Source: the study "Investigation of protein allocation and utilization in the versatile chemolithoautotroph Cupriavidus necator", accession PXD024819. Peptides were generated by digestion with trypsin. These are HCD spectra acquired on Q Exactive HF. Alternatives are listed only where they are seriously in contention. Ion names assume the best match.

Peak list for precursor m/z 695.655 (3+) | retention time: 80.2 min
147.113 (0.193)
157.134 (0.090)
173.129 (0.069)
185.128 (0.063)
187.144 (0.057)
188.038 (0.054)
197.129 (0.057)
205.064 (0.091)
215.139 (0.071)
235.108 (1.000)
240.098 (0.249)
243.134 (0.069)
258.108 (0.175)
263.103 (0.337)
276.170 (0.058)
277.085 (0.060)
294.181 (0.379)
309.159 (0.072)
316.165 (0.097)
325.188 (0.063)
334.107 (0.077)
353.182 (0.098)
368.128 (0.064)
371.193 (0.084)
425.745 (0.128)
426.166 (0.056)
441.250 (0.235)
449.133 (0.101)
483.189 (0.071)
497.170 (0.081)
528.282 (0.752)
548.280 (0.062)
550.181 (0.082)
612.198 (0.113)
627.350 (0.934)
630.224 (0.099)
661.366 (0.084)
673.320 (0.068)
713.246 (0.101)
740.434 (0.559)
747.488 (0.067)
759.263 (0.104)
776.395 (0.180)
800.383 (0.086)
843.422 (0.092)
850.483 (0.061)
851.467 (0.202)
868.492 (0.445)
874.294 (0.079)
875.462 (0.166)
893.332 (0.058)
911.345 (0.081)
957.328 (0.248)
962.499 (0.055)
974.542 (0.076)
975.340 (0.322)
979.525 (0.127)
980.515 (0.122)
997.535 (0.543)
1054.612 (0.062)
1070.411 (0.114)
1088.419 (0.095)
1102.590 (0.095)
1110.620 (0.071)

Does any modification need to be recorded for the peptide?
The answer is yes: oxidation on M5.

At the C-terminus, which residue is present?
That is lysine (K).

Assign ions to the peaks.
y1 +K (147.113), y2 +F (294.181), y3 +F (441.250), y4 +S (528.282), y5 +V (627.350), y6 +I (740.434), y7 +Q (868.492), y8 +E (997.535), y9 +I (1110.620), b2 +DF (263.103), b3 +Y (426.166), b4 +G (483.189), b5 +M(+15.99) (630.224), b6 +E (759.263), b7 +D (874.294), b8 +T (975.340), b9 +I (1088.419), y2-H2O (276.170), y7-H2O (850.483), y7-NH3 (851.467), y7-H2O++ (425.745), y8-H2O (979.525), y8-NH3 (980.515), b8-CH4SO (911.345), b8-H2O (957.328), b9-H2O (1070.411), a2 (235.108), int(TI-CO) (187.144), int(TI-H2O) (197.129), int(GM(+15.99)) (205.064), int(TI) (215.139), int(EQ-H2O) (240.098), int(IE) (243.134), int(EQ) (258.108), int(M(+15.99)E) (277.085), int(GM(+15.99)E) (334.107), int(IEQ-H2O) (353.182), int(YGM(+15.99)) (368.128), int(IEQ) (371.193), int(GM(+15.99)ED) (449.133), int(YGM(+15.99)E) (497.170)

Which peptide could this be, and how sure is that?
DFYGM(+15.99)EDTIEQIVSFFK
Conf.: 99%

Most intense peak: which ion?
The peak at m/z 235.108 is assigned to a2, which represents the first 2 residues (DF), charge 1+, minus CO.

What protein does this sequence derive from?
Serine protein kinase (prkA, Q0K3C7), residues 77 to 93.

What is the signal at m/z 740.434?
The identity of the m/z 740.434 peak is y6: the last 6 residues (IVSFFK), charge 1+.